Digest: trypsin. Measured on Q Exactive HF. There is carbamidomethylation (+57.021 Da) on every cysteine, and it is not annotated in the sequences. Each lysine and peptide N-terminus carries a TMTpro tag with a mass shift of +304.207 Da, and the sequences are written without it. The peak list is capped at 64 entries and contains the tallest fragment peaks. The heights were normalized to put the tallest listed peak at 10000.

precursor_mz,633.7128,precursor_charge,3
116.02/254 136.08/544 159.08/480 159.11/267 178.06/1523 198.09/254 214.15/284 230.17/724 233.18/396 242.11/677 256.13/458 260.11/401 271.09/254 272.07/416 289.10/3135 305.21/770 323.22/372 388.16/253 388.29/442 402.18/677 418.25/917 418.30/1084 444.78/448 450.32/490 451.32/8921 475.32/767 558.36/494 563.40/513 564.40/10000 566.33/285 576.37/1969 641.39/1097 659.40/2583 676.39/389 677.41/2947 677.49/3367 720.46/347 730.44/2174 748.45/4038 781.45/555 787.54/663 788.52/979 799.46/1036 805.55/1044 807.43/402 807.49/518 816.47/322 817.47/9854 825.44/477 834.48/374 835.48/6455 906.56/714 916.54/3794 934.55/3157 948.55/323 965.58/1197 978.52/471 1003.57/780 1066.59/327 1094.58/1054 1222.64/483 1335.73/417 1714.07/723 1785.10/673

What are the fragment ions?
564.40 → y2
817.47 → b6-H2O
451.32 → y1
835.48 → b6
748.45 → b5
916.54 → b7-H2O
677.49 → y3
934.55 → b7
289.10 → CQ internal
677.41 → b4
659.40 → b4-H2O
730.44 → b5-H2O
576.37 → b3
965.58 → y5
418.30 → b1
1094.58 → b8
805.55 → y4
788.52 → y4-NH3
305.21 → tag ion
475.32 → b2
906.56 → a7
402.18 → CQL internal
787.54 → y4-H2O
807.49 → a6
558.36 → b3-H2O
1222.64 → b9
159.08 → GT internal
1335.73 → b10
260.11 → VC internal
720.46 → a5
1066.59 → a8
948.55 → y5-NH3
388.16 → VCQ internal

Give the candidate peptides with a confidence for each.
#1 LGTTASVCQLLK: 99%

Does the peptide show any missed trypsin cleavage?
No site was missed.

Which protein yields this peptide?
EMAP like 2 (Eml2, A0A8L2QPN8), residues 117 to 128.

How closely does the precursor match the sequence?
The calculated m/z comes out at 633.7125, for an error of +0.5 ppm.